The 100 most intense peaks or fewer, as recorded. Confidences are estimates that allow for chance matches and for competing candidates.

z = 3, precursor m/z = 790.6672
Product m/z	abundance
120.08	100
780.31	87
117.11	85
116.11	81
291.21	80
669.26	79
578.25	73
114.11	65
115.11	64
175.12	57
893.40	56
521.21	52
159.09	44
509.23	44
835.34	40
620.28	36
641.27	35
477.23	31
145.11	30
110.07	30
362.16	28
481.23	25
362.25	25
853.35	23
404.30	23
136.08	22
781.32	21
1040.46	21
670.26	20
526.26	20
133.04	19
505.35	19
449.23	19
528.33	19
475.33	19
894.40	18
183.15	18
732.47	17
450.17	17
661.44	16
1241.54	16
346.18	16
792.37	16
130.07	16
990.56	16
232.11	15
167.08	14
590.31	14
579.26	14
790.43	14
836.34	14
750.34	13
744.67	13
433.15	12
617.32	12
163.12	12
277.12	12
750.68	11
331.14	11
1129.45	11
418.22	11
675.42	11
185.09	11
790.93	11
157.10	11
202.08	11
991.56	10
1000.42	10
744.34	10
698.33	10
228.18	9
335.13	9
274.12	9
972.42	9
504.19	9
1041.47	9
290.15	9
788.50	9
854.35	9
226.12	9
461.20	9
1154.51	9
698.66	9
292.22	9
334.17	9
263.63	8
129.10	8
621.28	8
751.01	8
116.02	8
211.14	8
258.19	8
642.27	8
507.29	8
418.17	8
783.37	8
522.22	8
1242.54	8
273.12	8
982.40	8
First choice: [iTRAQ4plex]-GC[Carbamidomethyl]FC[Carbamidomethyl]PSFESNFLC[Carbamidomethyl]VAC[Carbamidomethyl]DR (99%)
PTMs: an iTRAQ 4-plex tag on the N-terminus, carbamidomethylation on C2, carbamidomethylation on C4, carbamidomethylation on C13 and carbamidomethylation on C16
Chemical formula: C97[13C]3H148N27[15N]O31S4
Calculated mass: 2368.9819 Da
Cleavages seen: 15 of 17
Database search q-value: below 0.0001
Protein's organism: Mus musculus
Fragment assignments:
175.12 → y1
290.15 → y2
450.17 → y3
521.21 → y4
620.28 → y5
780.31 → y6
893.40 → y7
1040.46 → y8
1154.51 → y9
1241.54 → y10
362.16 → b2
509.23 → b3
669.26 → b4
853.35 → b6
1000.42 → b7
1129.45 → b8
273.12 → y2-17
433.15 → y3-17
504.19 → y4-17
835.34 → b6-18
982.40 → b7-18
334.17 → a2
481.23 → a3
641.27 → a4
972.42 → a7
157.10 → internal PS-28
167.08 → internal PS-18
185.09 → internal PS
202.08 → internal SN
274.12 → internal LC[Carbamidomethyl]
277.12 → internal FE
331.14 → internal C[Carbamidomethyl]VA
461.20 → internal PSFE
120.08 → Imm-F
133.04 → Imm-C(cam)
145.11 → tag ion
114.11 → reporter ion
115.11 → reporter ion
116.11 → reporter ion
117.11 → reporter ion
522.22 → y4 iso1
621.28 → y5 iso1
642.27 → a4 iso1
670.26 → b4 iso1
781.32 → y6 iso1
836.34 → b6-18 iso1
854.35 → b6 iso1
894.40 → y7 iso1
1041.47 → y8 iso1
1242.54 → y10 iso1

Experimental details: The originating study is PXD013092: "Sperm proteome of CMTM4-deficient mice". The sample originates from Mus musculus. The sample: material: sperm; itraq mix: Cmtm4 knockout and wild type. Digestion protease: trypsin. Which instrument? Q Exactive.